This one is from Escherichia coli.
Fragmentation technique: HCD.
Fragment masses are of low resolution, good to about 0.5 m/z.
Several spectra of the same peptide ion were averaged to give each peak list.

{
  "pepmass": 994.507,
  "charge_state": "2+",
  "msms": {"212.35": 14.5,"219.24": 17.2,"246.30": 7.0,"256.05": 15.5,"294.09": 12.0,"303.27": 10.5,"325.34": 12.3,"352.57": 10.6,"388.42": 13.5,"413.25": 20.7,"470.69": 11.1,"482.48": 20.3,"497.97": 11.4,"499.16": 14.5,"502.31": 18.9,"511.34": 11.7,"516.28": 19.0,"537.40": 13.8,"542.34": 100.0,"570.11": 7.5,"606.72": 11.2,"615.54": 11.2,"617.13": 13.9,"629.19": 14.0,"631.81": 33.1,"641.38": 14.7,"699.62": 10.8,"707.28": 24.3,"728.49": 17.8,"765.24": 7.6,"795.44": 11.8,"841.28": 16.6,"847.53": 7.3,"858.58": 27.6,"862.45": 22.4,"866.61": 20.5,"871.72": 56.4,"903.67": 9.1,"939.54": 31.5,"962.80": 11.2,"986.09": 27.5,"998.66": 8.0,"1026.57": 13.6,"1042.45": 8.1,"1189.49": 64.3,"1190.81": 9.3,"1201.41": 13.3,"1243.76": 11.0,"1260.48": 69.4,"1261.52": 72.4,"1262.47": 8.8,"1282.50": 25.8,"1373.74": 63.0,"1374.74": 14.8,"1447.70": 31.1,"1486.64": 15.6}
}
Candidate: FVGPTLIAYSMEHPGAAAR (high, 99%)
Modified residues: none
Elemental formula: C90H138N24O25S
Bond coverage: 10 of 18
Protein match: Large ribosomal subunit protein uL10 (rplJ, P0A7J3)
Protein positions: 76-94
Organism: Escherichia coli
Stretches of unproven order: F1-V2, G3-T5, M11-H13, P14-G15, A18-R19
Annotation:
mz,ion
246.30,y2
388.42,y4
542.34,y6
939.54,y9
1026.57,y10
1189.49,y11
1260.48,y12
1373.74,y13
1486.64,y14
871.72,y17++
502.31,b5
615.54,b6
728.49,b7
962.80,b9
219.24,a2
1374.74,y13 isotope